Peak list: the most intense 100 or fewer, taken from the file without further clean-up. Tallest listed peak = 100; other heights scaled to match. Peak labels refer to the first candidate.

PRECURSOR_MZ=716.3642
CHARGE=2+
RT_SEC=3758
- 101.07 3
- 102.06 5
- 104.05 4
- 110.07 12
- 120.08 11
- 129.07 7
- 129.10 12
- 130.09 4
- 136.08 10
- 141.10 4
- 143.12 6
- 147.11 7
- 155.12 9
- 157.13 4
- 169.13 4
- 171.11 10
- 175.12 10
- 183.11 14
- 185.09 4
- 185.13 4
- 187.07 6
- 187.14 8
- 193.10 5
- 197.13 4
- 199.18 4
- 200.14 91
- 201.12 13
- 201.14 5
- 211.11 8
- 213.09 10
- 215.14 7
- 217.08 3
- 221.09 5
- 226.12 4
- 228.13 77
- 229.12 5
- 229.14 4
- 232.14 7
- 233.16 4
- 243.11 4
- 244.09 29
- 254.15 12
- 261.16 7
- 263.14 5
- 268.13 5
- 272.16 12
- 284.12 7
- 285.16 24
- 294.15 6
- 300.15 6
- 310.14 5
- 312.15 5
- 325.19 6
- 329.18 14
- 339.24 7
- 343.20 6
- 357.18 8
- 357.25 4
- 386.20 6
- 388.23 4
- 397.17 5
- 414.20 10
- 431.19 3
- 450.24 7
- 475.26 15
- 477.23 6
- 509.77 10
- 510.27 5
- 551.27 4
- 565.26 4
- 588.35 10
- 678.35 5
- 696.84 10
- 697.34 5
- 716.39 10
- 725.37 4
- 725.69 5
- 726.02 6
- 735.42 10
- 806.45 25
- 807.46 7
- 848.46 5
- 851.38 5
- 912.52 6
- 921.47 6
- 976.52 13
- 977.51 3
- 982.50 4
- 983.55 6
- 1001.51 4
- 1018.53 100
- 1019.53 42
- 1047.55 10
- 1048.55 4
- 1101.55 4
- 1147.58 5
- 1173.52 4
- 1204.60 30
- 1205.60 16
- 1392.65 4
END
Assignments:
- y1 +R, 175.12
- y2 +G, 232.14
- y4 +GV, 388.23
- y5 +S, 475.26
- y6 +I, 588.35
- y7 +F, 735.42
- y8 +A, 806.45
- y9 +D, 921.47
- y10 +P, 1018.53
- y10²⁺, 509.77
- y11 +E, 1147.58
- y12 +G, 1204.60
- b2 +NL, 228.13
- b3 +G, 285.16
- b4 +E, 414.20
- y10-NH3, 1001.51
- b2-NH3, 211.11
- b3-NH3, 268.13
- b4-NH3, 397.17
- a2, 200.14
- a4, 386.20
- LG-CO internal, 143.12
- LG internal, 171.11
- IS-H2O internal, 183.11
- PD-CO internal, 185.09
- GE internal, 187.07
- IS internal, 201.12
- PD internal, 213.09
- GEP internal, 284.12
- LGE internal, 300.15
- PDAF internal, 431.19
- imm. E, 102.06
- imm. F, 120.08
- a2+i, 201.14
- b2+i, 229.14
- y10²⁺+i, 510.27
- y8+i, 807.46
- y10+i, 1019.53
- y12+i, 1205.60
Peptide: NLGEPDAFISGVGR (confident, 99%)
PTMs: none
Formula: C62H98N18O21
Calculated monoisotopic mass: 1430.7154 Da
Intensity explained: 62%
From protein: Acetyl-coenzyme A carboxylase carboxyl transferase subunit beta (accD, Q1D8V2)
Protein positions: 106-119
Protein's organism: Myxococcus xanthus
Neutral mass: 1430.714 Da
Order taken from the database: N1-L2, G11-V12
Apparently also in the isolation window: AGDIITDPDTEILNPGHHIC[Carbamidomethyl]TISEGGK, charge 4, m/z 715.85; its peaks: b2 129.07, y1 147.11, b3 244.09, y3 261.16, b4 357.18, y5 477.23

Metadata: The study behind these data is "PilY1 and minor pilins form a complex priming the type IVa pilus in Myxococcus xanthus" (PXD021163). Species: Myxococcus xanthus DK 1622. Conditions of this sample: strain: DK1622 derivative. Enzyme: trypsin. Spectra from Q Exactive.